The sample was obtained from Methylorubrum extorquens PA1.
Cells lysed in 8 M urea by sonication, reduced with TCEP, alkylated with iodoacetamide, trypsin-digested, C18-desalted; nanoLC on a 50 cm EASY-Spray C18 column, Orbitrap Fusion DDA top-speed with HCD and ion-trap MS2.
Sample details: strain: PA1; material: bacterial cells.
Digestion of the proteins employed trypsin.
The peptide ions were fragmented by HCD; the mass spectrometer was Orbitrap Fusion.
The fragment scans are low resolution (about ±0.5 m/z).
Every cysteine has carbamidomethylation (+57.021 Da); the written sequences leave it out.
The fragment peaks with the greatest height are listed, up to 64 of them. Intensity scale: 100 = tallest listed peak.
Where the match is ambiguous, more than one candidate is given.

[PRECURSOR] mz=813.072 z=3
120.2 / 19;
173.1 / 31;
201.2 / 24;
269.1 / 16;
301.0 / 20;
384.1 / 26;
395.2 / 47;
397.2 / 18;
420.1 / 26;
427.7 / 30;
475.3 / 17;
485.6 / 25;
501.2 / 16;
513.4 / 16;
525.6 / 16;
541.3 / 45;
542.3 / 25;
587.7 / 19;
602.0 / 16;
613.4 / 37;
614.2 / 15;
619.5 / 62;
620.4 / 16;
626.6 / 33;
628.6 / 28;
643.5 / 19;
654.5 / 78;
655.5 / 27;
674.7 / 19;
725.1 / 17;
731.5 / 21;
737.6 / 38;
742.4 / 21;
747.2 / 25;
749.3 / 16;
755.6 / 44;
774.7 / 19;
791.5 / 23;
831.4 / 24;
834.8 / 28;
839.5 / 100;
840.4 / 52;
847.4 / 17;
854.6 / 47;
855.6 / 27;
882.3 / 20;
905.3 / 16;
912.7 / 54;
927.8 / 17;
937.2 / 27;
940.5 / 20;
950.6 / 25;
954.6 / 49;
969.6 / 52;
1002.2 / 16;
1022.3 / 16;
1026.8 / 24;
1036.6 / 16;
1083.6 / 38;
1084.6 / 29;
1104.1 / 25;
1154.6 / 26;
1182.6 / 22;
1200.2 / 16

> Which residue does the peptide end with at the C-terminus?
Arginine (R)

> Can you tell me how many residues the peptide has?
Its length is 22 residues.

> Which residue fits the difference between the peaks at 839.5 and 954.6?
gap=115.1; residue=aspartate (D); residue mass=115.0

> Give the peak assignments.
{"y3": 395.2, "y5": 613.4, "y7": 839.5, "y8": 954.6, "y9": 1083.6, "y10": 1182.6, "b5": 541.3, "b6": 654.5, "b7": 755.6, "b8": 854.6, "b9": 969.6, "b9(2+)": 485.6, "b11": 1154.6, "b12(2+)": 628.6, "b19(2+)": 1022.3, "b12-H2O(2+)": 619.5, "a5": 513.4, "y6 or b14(2+)": 742.4, "imm(F)": 120.2, "y5 M+1": 614.2, "b6 M+1": 655.5, "y7 M+1": 840.4, "b8 M+1": 855.6, "y9 M+1": 1084.6}

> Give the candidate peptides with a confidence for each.
* RGDVILTVDGQTVEDPEAFGYR - confident

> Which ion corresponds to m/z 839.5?
At m/z 839.5 the ion is y7, which denotes the last 7 residues (PEAFGYR), charge 1+.

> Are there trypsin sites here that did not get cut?
1, on the C-terminal side of R1.

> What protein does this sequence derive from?
DegQ family serine endoprotease (KEC54_12565, A0A1P8QUM7), residues 331 to 352; number of other genes with the same peptide: 1.